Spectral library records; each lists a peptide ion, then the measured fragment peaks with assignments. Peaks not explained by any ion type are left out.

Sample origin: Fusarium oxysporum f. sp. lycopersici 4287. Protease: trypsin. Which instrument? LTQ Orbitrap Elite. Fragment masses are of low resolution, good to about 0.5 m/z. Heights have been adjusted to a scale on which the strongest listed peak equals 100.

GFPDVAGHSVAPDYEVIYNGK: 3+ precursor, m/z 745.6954
120.21	33	imm. F
129.16	23	y1-18
136.12	44	imm. Y
147.13	18	y1
177.14	100	a2
204.14	27	y2
284.15	14	b3-18
301.22	27	y3-17
318.27	43	y3
464.27	25	y4-17
481.28	67	y4
482.27	26	y4+i
576.36	15	y5-18
594.37	59	y5
595.34	22	y5+i
693.50	35	y6
694.50	18	y6+i
822.51	23	y7
967.65	12	y18^2 or b10
985.61	14	y8
1038.52	11	b11
1100.64	15	y9
1101.73	13	y9+i
1197.71	21	y10
1198.73	14	y10+i
Estimated probability: 99%

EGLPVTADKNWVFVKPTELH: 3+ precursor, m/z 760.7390
156.11	67	y1
169.10	100	b2-18
187.12	70	b2
269.13	24	y2
504.35	21	b10-18^2
596.32	86	y5
597.47	33	y5+i
724.55	45	y6
823.52	25	y7
824.40	15	y7+i
842.94	21	b15^2 or y14^2
Estimated probability: 99%